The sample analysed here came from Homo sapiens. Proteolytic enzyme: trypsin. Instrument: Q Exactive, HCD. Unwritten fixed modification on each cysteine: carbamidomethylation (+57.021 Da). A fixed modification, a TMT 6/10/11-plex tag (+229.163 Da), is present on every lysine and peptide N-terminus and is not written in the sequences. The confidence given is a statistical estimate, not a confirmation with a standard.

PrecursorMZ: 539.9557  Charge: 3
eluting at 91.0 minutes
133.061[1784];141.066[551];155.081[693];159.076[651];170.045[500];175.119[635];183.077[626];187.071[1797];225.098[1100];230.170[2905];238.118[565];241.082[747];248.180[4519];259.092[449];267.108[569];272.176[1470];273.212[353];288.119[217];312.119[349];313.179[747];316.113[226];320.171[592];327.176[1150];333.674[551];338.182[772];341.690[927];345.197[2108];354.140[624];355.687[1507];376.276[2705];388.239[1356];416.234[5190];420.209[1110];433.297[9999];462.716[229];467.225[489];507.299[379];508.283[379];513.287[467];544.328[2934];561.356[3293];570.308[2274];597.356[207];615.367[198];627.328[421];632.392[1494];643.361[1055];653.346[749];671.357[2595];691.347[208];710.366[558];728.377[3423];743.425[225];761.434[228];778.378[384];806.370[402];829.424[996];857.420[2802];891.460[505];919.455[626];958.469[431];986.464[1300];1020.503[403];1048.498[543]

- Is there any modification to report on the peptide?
  None.

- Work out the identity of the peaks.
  {"y(1) +K": 376.276, "y(2) +G": 433.297, "y(3) +Q": 561.356, "y(4) +A": 632.392, "y(5) +E": 761.434, "b(1) +D": 345.197, "b(2) +A": 416.234, "b(3) +P": 513.287, "b(4) +G": 570.308, "b(5) +T": 671.357, "b(6) +G": 728.377, "b(7) +E": 857.420, "b(8) +E": 986.464, "y(3)-NH3": 544.328, "y(4)-NH3": 615.367, "y(5)-H2O": 743.425, "b(5)-H2O": 653.346, "b(6)-H2O": 710.366, "a(2)": 388.239, "a(5)": 643.361, "a(7)": 829.424, "a(8)": 958.469, "internal GT-H2O": 141.066, "internal PG": 155.081, "internal GT": 159.076, "internal GE": 187.071, "internal EE-H2O": 241.082, "internal EE": 259.092, "internal TGE": 288.119, "internal GEE": 316.113, "tag ion": 230.170}

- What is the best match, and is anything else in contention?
  #1 DAPGTGEEAQGK (99%)

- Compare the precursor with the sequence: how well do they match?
  The m/z calculates to 539.9543, so the error is +2.5 ppm.

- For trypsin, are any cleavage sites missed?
  No, none.